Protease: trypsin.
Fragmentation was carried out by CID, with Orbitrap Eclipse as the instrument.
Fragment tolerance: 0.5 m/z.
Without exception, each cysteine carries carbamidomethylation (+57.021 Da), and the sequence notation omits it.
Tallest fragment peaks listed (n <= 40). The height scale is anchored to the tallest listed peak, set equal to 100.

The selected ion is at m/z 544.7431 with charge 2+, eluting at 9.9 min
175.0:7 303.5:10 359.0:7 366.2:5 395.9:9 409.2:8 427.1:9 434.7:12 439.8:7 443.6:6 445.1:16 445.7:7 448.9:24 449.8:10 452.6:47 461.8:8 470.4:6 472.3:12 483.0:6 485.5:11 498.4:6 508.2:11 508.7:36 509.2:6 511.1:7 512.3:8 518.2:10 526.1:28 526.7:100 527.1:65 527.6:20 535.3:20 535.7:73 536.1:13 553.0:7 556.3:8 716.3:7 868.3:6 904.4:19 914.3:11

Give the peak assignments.
175.0: y1 +R
427.1: y3 +HD
556.3: y4 +E
716.3: y5 +C
904.4: y7 +ST
452.6: y7²⁺
914.3: b8
443.6: y7-H2O²⁺
409.2: y6²⁺ or y3-H2O
535.7: precursor-H2O²⁺

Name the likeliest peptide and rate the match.
ALSTCEHDR
Assignment confidence: 99%

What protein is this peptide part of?
Rootletin (Crocc, Q8CJ40), residues 1748 to 1756.

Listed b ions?
b8.

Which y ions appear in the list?
y1, y3, y4, y5 and y7.